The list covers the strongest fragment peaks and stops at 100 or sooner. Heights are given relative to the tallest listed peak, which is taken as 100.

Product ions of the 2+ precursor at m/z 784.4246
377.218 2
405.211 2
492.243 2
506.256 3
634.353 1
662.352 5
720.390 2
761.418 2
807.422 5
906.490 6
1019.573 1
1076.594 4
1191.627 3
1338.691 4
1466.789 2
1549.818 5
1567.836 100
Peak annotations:
b3+: 377.218
y4+: 405.211
b4+: 492.243
y5+: 506.256
a6+: 634.353
b6+: 662.352
y7+: 720.390
b7+: 761.418
y8+: 807.422
y9+: 906.490
y10+: 1019.573
y11+: 1076.594
y12+: 1191.627
y13+: 1338.691
y14+: 1466.789
p+: 1567.836
What it could be:
1. TKFDGIVSTITSNGK, probability 99%
Modifications: none; Formula: C68H114N18O24; Matched intensity: 97%; Organism: Flavobacterium johnsoniae; Order taken from the database: T9-I10, S12-K15

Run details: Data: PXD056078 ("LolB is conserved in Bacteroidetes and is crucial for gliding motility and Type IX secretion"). Sampled organism(s): Flavobacterium johnsoniae. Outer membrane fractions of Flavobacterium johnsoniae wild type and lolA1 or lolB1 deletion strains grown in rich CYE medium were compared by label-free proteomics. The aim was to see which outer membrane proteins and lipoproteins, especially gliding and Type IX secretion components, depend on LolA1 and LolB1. Peptides were produced with trypsin as the protease. Data were collected on timsTOF Pro.